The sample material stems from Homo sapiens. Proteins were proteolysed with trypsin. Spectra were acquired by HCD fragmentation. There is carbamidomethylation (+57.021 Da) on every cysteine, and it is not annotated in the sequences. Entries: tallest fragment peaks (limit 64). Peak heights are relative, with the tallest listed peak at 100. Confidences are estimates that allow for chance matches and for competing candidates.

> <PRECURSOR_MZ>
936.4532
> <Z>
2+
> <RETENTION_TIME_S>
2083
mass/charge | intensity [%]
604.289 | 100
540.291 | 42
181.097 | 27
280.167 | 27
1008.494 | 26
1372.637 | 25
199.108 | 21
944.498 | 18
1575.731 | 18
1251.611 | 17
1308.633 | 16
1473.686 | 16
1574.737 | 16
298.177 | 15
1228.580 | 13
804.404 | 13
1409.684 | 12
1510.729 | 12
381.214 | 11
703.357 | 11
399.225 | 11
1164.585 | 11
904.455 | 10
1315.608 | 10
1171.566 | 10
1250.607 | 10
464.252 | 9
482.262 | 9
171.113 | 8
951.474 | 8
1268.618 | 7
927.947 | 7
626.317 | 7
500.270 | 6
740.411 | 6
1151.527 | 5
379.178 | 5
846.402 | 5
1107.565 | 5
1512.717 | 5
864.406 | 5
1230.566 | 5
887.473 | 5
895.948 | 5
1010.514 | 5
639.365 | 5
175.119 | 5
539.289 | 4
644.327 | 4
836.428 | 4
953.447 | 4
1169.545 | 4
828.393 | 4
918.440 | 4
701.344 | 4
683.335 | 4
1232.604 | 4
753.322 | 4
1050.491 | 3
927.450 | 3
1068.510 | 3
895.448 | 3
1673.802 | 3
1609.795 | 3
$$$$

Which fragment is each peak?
{"175.119": "y1+ +R", "379.178": "y3+ +GM[Oxidation]", "604.289": "y5+ +PQ", "703.357": "y6+ +V", "804.404": "y7+ +T", "951.474": "y8+ +F", "1008.494": "y9+ +G", "1171.566": "y10+ +Y", "1228.580": "y11+ +G", "1315.608": "y12+ +S", "1372.637": "y13+ +G", "1473.686": "y14+ +T", "1574.737": "y15+ +T", "1673.802": "y16+ +V", "199.108": "b2+ +PT", "298.177": "b3+ +V", "399.225": "b4+ +T", "500.270": "b5+ +T", "644.327": "b7+ +GS", "701.344": "b8+ +G", "864.406": "b9+ +Y", "1068.510": "b11+ +GF", "1169.545": "b12+ +T", "1268.618": "b13+ +V", "540.291": "y5-CH4SO+", "740.411": "y7-CH4SO+", "887.473": "y8-CH4SO+", "944.498": "y9-CH4SO+", "1107.565": "y10-CH4SO+", "1164.585": "y11-CH4SO+", "1251.611": "y12-CH4SO+", "1308.633": "y13-CH4SO+", "1409.684": "y14-CH4SO+", "1510.729": "y15-CH4SO+", "1609.795": "y16-CH4SO+", "828.393": "y16-H2O++", "181.097": "b2-H2O+", "280.167": "b3-H2O+", "381.214": "b4-H2O+", "482.262": "b5-H2O+", "539.289": "b6-H2O+", "626.317": "b7-H2O+", "683.335": "b8-H2O+", "846.402": "b9-H2O+", "1050.491": "b11-H2O+", "1151.527": "b12-H2O+", "1250.607": "b13-H2O+", "171.113": "a2+", "904.455": "p-CH4SO++", "927.450": "p-H2O++", "927.947": "p-NH3++", "1575.731": "y15+ iso1"}

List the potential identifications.
  PTVTTGSGYGFTVPQGM[Oxidation]R, firm, 99%

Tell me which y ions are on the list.
y1, y3, y5, y6, y7, y8, y9, y10, y11, y12, y13, y14, y15 and y16.

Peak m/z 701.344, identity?
m/z 701.344 represents b8+, namely the first 8 residues (PTVTTGSG), charge 1+.

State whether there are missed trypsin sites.
It has none.